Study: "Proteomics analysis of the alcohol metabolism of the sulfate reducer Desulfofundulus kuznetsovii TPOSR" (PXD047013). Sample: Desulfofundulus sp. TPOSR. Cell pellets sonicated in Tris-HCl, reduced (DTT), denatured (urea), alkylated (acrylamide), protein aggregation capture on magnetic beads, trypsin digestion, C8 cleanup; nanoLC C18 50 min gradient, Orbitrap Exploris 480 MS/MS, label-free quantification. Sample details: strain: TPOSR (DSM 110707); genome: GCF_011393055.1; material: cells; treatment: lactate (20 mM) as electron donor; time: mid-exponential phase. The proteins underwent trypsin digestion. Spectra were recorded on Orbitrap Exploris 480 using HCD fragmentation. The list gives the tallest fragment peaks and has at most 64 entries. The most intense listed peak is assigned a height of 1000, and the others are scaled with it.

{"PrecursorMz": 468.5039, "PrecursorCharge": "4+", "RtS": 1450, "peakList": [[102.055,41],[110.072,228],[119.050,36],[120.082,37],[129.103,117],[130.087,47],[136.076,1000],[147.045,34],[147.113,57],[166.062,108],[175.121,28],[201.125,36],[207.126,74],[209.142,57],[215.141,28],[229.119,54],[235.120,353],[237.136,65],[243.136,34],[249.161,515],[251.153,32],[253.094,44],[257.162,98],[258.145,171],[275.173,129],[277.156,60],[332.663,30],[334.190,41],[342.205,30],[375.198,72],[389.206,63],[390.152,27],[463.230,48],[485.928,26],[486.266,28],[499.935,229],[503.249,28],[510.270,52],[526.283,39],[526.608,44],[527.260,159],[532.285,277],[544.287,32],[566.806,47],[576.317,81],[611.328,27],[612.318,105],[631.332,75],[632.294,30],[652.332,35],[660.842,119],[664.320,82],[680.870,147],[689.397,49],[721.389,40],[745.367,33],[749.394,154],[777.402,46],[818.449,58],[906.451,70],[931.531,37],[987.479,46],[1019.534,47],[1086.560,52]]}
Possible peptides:
  YLPHVEIIELHHDQK (high, 99%)
Modifications: none
Chemical formula: C86H131N23O24
Monoisotopic mass: 1869.9737 Da
Error: +6.8 ppm
Matched intensity: 81%
Bonds covered: 11 of 14
Protein match: 4-hydroxy-tetrahydrodipicolinate reductase (dapB, A0A1M6B6A5)
Protein positions: 131-145
Measured neutral mass: 1869.986 Da
Ions assigned: 102.055 E immonium, 110.072 H immonium, 129.103 y_1-H2O, 130.087 y_1-NH3, 136.076 Y immonium, 147.113 y_1, 201.125 int VE-CO, 207.126 int PH-CO, 209.142 int HV-CO, 215.141 int EI-CO, 229.119 int VE, 235.120 int PH, 237.136 int HV, 243.136 int EI, 249.161 a_2, 251.153 int LH, 253.094 int HD, 257.162 y_2-H2O, 258.145 y_2-NH3, 275.173 y_2, 277.156 b_2, 332.663 y_5(2+), 334.190 int PHV, 342.205 int VEI, 389.206 y_6(2+), 390.152 int HHD, 463.230 int PHVE, 499.935 y_12(3+), 510.270 y_8(2+), 527.260 y_4, 532.285 y_13(3+), 576.317 int PHVEI, 631.332 y_10(2+), 664.320 y_5, 680.870 y_11(2+), 689.397 int PHVEII, 749.394 y_12(2+), 777.402 y_6, 906.451 y_7, 1019.534 y_8